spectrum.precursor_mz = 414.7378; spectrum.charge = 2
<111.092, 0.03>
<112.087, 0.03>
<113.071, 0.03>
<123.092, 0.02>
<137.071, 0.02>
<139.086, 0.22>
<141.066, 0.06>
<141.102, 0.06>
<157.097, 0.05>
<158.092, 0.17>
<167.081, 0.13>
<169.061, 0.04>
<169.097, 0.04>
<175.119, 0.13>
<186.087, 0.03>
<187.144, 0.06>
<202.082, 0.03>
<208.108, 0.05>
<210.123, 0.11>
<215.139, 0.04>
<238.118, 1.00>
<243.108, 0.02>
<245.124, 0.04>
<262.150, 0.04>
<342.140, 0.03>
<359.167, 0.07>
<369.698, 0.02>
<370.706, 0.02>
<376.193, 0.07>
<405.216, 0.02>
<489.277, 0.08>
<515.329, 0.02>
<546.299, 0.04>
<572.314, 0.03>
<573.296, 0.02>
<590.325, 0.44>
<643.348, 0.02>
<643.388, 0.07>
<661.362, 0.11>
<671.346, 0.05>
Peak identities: 175.119 -> y1, 515.329 -> y4, 643.388 -> y6, 186.087 -> b2, 243.108 -> b3, 158.092 -> a2, 112.087 -> Imm-R-NH3
ID: (cam)-GAGANILR, speculative

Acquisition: The origin of the sample is Macrostomum lignano. The sample: strain: DV1; material: adhesive footprints. enzyme=trypsin. Setup: Q Exactive, HCD.